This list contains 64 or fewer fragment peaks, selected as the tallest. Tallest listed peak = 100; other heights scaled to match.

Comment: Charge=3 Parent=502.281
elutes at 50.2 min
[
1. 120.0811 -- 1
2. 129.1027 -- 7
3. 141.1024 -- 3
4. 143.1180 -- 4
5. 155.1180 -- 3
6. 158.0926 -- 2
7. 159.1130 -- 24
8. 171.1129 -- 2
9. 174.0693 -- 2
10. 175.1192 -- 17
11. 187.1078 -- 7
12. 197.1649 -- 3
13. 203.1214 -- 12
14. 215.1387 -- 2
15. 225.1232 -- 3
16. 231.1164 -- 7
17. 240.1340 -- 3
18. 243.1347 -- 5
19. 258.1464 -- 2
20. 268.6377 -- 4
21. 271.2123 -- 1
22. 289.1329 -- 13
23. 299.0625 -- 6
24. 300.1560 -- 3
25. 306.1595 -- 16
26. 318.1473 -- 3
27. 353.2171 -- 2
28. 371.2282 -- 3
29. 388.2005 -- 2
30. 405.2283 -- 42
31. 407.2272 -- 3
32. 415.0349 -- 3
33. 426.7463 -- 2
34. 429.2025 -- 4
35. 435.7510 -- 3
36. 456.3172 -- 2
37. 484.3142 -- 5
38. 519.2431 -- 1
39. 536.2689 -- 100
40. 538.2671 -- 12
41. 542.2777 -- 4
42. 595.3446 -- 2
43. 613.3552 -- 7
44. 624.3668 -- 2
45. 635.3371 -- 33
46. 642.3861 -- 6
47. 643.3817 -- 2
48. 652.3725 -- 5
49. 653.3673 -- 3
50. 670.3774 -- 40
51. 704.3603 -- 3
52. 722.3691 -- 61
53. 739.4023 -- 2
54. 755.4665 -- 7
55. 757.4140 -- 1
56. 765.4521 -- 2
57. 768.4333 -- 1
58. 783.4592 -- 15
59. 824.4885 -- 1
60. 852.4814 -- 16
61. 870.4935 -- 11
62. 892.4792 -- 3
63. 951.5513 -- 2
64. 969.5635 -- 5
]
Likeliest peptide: KIELEGISVMVMR
Conf.: 98%
Modified residues: none
Molecular formula: C65H117N17O19S2
Theoretical neutral mass: 1503.8153 Da
Matched intensity: 89%
Species: Homo sapiens
Observed mass: 1503.821 Da
Order taken from the database: K1-E3
Assignments: {"175.1192": "y1", "306.1595": "y2", "405.2283": "y3", "536.2689": "y4", "268.6377": "y4(2+)", "635.3371": "y5", "722.3691": "y6", "892.4792": "y8", "371.2282": "b3", "484.3142": "b4", "613.3552": "b5", "670.3774": "b6", "783.4592": "b7", "870.4935": "b8", "435.7510": "b8(2+)", "969.5635": "b9", "158.0926": "y1-NH3", "289.1329": "y2-NH3", "388.2005": "y3-NH3", "519.2431": "y4-NH3", "704.3603": "y6-H2O", "353.2171": "b3-H2O", "595.3446": "b5-H2O", "652.3725": "b6-H2O", "765.4521": "b7-H2O", "852.4814": "b8-H2O", "426.7463": "b8-H2O(2+)", "951.5513": "b9-H2O", "456.3172": "a4", "642.3861": "a6", "755.4665": "a7", "143.1180": "internal-GI-CO", "159.1130": "internal-SV-CO", "171.1129": "internal-GI", "187.1078": "internal-SV", "203.1214": "internal-VM-CO", "215.1387": "internal-IE-CO", "225.1232": "internal-IE-H2O", "231.1164": "internal-VM", "240.1340": "internal-GIS-H2O", "243.1347": "internal-IE", "258.1464": "internal-GIS", "300.1560": "internal-LEG", "318.1473": "internal-SVM"}

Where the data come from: Sample organism: Homo sapiens. Dissociation method: HCD.